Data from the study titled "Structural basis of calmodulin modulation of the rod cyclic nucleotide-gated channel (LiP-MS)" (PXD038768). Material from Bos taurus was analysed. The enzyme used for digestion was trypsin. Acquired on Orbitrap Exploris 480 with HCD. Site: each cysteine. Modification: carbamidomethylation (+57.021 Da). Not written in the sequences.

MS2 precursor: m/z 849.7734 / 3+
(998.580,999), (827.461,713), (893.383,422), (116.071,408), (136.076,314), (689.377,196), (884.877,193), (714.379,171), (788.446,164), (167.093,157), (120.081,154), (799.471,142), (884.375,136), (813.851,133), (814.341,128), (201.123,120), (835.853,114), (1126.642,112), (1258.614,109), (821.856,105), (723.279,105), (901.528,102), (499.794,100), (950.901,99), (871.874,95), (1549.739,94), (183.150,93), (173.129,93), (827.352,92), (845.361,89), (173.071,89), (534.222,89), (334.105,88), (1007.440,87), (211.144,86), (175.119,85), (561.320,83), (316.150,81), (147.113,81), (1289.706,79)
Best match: LRDETVLPSSCYQPLVQLLCR (0.99)
Modifications: only the fixed ones; Calculated mass: 2546.2985 Da; Matched intensity: 58%; Cleavages seen: 10 of 20; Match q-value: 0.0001; Taxon: Bos taurus; Stretches of unproven order: L1-V6, P8-C11, L18-C20
Assigned peaks:
998.580: y8
827.461: b7
136.076: imm(Y)
689.377: y5
714.379: b6
788.446: y6
799.471: a7
201.123: internal-TV
1126.642: y9
1258.614: b11
723.279: internal-PSSCYQ
901.528: y7
499.794: y8^2+
1549.739: b13
183.150: internal-LP-28
173.129: internal-TV-28
211.144: internal-LP
175.119: y1
561.320: y4
1289.706: y10